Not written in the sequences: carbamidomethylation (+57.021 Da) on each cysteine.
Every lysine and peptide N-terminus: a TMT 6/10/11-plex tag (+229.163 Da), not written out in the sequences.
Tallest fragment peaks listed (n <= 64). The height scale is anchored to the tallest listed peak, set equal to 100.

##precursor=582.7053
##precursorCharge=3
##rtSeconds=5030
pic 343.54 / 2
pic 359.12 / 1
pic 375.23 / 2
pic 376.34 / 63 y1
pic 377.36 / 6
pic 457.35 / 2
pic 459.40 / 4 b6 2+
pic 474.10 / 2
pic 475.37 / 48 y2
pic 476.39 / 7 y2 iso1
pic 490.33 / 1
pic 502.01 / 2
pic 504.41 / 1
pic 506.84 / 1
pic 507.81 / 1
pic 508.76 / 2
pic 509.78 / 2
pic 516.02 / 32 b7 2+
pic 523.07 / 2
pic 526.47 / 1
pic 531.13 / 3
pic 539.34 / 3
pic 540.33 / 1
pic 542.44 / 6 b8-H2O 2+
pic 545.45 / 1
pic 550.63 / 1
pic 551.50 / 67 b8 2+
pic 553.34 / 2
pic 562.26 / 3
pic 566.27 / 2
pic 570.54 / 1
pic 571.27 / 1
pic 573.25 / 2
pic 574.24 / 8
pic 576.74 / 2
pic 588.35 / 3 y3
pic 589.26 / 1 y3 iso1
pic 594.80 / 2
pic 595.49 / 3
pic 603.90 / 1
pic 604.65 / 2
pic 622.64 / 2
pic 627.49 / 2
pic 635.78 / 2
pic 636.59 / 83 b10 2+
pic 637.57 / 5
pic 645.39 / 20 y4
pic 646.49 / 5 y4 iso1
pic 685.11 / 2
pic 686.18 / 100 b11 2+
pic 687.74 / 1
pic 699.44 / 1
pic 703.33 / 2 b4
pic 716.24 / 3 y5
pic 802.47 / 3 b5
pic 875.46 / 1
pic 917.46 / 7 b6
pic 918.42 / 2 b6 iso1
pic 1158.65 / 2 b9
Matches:
1. FLNVVDIAGLVK [0.90]
PTMs: only the fixed ones
Theoretical neutral mass: 1745.0857 Da
Precursor error: +4.8 ppm
Matched intensity: 85%
Cleavages seen: 8 of 11
Protein: Obg-like ATPase 1 (OLA1, Q9NTK5)
Residues: 87-98
Peptide ends: one end was not made by the enzyme
Order not shown by the fragments: F1-V4

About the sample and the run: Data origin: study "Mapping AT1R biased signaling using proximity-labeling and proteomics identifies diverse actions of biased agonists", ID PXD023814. The sample comes from Homo sapiens. Recorded for this sample: material: cells (streptavidin-enriched proximity-labeled proteins); genotype: doxycycline-inducible AT1R-APEX overexpression; extract: biotin-streptavidin enrichment; method: TMT multiplexed labeling, Orbitrap. Proteins were proteolysed with trypsin. Ions fragmented via CID. Fragments were measured at unit resolution, so match them within 0.5 m/z.